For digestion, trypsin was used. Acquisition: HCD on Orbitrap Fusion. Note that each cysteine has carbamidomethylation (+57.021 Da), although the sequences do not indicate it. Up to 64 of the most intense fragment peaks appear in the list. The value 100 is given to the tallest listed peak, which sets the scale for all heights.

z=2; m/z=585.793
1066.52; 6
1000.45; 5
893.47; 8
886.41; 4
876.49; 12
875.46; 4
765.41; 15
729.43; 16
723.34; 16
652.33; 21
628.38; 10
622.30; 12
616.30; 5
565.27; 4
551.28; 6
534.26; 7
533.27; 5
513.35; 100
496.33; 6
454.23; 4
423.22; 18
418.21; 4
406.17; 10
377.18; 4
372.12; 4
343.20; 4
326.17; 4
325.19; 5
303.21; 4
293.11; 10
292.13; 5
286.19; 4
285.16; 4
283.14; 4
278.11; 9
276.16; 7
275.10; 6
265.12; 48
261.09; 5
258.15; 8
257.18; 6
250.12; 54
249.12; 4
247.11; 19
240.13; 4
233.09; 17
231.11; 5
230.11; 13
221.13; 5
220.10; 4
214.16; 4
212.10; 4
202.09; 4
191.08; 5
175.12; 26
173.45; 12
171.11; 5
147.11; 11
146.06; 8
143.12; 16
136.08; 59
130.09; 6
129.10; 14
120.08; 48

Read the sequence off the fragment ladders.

The precursor is at m/z 585.793, its charge is 2+, and its neutral mass is 1169.571 Da.

y ladder from the C-terminus, baseline water + proton = 19.018:
y1 147.11: +128.09 = K
y2 276.16: +129.05 = E
y3 423.22: +147.06 = F
y4 551.28: +128.06 = Q
y5 652.33: +101.05 = T
y6 765.41: +113.08 = L/I
y7 893.47: +128.06 = Q
Spacing between the final y ion and MH+: 277.11 = a gap that could be N + Y

Series: b; read from: N-terminus; start: a proton (1.007):
b2 278.11: +277.10 = a gap that could be N + Y
b3 406.17: +128.06 = Q

Together the steps give [gap 277.10]QLTQFEK, with each open stretch written as its mass. Leu and Ile weigh the same, so both are written L.

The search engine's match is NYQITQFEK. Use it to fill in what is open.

277.10 Da is NY, whose residues add up to 277.106.
Calculated mass 1169.572 Da; observed 1169.571 Da.

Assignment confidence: 99%
Matched peaks:
136.08	imm Y
250.12	a2+
120.08	imm F
652.33	y5+
423.22	y3+
765.41	y6+
129.10	y1-H2O+
147.11	y1+
406.17	b3+
278.11	b2+
258.15	y2-H2O+
893.47	y7+
534.26	y4-NH3+
276.16	y2+
130.09	y1-NH3+
551.28	y4+
325.19	internal-QIT-H2O
261.09	b2-NH3+
533.27	y4-H2O+
377.18	internal-TQF
343.20	internal-QIT
875.46	y7-H2O+
Another precursor seems to contribute: GINYTGFGADR (2+), giving b2+ 171.11, y1+ 175.12, b3+ 285.16, y4+ 418.21, y5+ 565.27, y6+ 622.30, y7+ 723.34, y8+ 886.41, y9+ 1000.45